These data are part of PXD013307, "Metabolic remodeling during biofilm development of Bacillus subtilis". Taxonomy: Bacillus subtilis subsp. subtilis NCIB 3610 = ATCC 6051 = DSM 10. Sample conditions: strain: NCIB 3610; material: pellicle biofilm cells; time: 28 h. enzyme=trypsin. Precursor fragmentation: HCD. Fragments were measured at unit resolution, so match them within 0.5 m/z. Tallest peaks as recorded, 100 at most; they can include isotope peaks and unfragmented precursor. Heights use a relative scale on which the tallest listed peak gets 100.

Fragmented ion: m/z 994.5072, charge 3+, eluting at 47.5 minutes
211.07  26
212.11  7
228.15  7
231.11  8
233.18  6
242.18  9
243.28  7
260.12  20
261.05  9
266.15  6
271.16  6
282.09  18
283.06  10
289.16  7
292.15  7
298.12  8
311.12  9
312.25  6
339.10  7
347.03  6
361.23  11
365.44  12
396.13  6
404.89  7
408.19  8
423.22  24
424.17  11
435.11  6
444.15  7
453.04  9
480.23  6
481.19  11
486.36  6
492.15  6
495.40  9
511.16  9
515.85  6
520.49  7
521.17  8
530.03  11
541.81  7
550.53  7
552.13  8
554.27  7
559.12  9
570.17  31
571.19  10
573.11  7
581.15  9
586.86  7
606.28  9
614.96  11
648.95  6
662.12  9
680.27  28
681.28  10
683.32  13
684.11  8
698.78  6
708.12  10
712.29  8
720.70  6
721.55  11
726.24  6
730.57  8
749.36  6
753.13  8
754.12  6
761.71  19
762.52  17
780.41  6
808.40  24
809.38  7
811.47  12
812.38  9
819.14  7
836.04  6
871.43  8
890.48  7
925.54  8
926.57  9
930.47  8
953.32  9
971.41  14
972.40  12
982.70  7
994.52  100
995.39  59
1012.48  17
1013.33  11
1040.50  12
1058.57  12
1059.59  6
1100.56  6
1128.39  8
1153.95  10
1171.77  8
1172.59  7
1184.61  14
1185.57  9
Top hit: KHVDTVQYSLGSGSPLAGGDSNGALFYIK (prob. 98%)
Mods: none | Share of listed intensity explained: 34% | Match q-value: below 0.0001 | Protein: Swarming motility protein SwrC (swrC, O31501) | Order not shown by the fragments: K1-H2, V3-D4, T5-V6, L10-G11, S12-S14, P15-A17, G19-D20, G23-A24, I28-K29
Identified fragments:
| m/z | ion |
|---|---|
| 260.12 | y2+ |
| 423.22 | y3+ |
| 570.17 | y4+ |
| 683.32 | y5+ |
| 811.47 | y7+ |
| 925.54 | y8+ |
| 1012.48 | y9+ |
| 1184.61 | y11+ |
| 761.71 | y15++ |
| 266.15 | b2+ |
| 480.23 | b4+ |
| 680.27 | b6+ |
| 808.40 | b7+ |
| 404.89 | b7++ |
| 971.41 | b8+ |
| 486.36 | b8++ |
| 1058.57 | b9+ |
| 614.96 | b11++ |
| 730.57 | b14++ |
| 871.43 | b17++ |
| 242.18 | y2-H2O+ |
| 1040.50 | b9-H2O+ |
| 780.41 | a7+ |
| 581.15 | b5+ or b17+++ |
| 571.19 | y4+ isotope |
| 681.28 | b6+ isotope |
| 809.38 | b7+ isotope |
| 1013.33 | y9+ isotope |
| 1059.59 | b9+ isotope |
| 1185.57 | y11+ isotope |